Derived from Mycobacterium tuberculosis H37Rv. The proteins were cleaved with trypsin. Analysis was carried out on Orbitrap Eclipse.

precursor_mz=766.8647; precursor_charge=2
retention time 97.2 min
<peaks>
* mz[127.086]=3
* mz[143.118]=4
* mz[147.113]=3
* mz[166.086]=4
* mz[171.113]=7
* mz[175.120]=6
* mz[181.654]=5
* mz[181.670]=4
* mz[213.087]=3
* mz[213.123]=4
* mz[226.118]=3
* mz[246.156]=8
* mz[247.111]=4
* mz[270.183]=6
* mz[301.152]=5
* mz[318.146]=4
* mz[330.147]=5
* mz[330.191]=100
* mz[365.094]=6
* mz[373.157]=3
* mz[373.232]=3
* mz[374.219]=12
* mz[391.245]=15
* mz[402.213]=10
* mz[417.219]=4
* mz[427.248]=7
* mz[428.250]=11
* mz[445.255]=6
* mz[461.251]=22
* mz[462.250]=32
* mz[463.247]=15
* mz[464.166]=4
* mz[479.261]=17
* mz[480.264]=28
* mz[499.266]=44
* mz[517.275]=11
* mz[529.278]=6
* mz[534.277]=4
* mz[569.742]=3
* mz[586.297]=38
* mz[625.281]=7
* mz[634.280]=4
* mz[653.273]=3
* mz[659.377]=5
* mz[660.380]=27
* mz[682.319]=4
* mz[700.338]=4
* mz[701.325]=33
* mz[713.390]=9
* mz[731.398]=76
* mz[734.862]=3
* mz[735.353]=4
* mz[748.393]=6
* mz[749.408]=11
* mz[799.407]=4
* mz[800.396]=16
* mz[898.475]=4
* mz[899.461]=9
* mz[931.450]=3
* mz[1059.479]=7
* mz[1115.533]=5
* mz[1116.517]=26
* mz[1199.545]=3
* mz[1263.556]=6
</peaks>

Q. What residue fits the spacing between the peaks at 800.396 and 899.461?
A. Spacing 99.065 -> valine (V), residue mass 99.068.

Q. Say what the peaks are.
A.
  175.120 y1 +R
  246.156 y2 +A
  529.278 y5 +PGE
  586.297 y6 +G
  701.325 y7 +N(deam)
  800.396 y8 +V
  899.461 y9 +V
  1116.517 y11 +GC(cam)
  1263.556 y12 +M(ox)
  171.113 b2 +VA
  270.183 b3 +V
  417.219 b4 +M(ox)
  634.280 b6 +GC(cam)
  143.118 a2
  365.094 internal M(ox)GC(cam)
  464.166 internal VM(ox)GC(cam)

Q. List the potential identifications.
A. VAVM(ox)GC(cam)VVN(deam)GPGEAR
Chance of being right: 0.99
Alternative assignments: none close

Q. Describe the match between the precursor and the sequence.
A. Using the theoretical m/z of 766.8634, one obtains an error of +1.7 ppm.

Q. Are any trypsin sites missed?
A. No, none.